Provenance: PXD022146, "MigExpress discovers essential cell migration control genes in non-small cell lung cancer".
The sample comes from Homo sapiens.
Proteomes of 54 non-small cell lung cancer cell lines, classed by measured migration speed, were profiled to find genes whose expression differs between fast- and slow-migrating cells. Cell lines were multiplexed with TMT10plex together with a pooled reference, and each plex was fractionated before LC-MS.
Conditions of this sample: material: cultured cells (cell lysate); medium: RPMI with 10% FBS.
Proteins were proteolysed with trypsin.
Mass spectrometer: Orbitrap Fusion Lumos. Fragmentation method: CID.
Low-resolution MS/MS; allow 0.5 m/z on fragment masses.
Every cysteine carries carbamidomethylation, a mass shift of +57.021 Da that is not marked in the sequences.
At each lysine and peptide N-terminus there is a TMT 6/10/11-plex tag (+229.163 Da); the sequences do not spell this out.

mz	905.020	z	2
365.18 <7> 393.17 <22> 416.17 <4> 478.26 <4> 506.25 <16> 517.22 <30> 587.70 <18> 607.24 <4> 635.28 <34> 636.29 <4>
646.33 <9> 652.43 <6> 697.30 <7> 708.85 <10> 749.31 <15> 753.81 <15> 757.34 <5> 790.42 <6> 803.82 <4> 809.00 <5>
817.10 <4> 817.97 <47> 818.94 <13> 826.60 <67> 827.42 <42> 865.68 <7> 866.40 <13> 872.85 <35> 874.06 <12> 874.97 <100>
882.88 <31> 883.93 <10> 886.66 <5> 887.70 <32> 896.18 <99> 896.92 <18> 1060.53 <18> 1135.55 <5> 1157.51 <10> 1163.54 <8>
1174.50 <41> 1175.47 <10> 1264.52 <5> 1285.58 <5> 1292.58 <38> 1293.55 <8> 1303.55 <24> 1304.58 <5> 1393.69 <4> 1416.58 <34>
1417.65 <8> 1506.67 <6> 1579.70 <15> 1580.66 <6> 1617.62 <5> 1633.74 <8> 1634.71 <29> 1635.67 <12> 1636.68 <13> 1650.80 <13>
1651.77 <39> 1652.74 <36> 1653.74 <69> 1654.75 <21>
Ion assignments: 896.18 is precursor-18^2; 817.97 is b10^2; 1174.50 is y8; 1292.58 is b7; 1416.58 is y10; 635.28 is b3; 517.22 is y4; 1634.71 is b10; 1303.55 is y9; 393.17 is b1; 587.70 is y8^2; 1060.53 is y7; 896.92 is precursor-17^2; 506.25 is b2; 749.31 is b4; 753.81 is b9^2; 1635.67 is b10+i; 708.85 is y10^2; 1157.51 is y8-17; 1175.47 is y8+i; 646.33 is y5; 1293.55 is b7+i; 1163.54 is b6; 1417.65 is y10+i; 697.30 is b8^2; 365.18 is a1; 1506.67 is b9; 652.43 is y9^2; 1285.58 is y9-18; 1264.52 is a7; 1135.55 is a6; 1304.58 is y9+i; 478.26 is a2; 1393.69 is b8; 416.17 is y3; 636.29 is b3+i; 607.24 is a3
Peptide candidates:
- YLENGKETLQR	almost certain
Mods: only the fixed ones; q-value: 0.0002; Observed mass: 1808.025 Da; Order taken from the database: G5-K6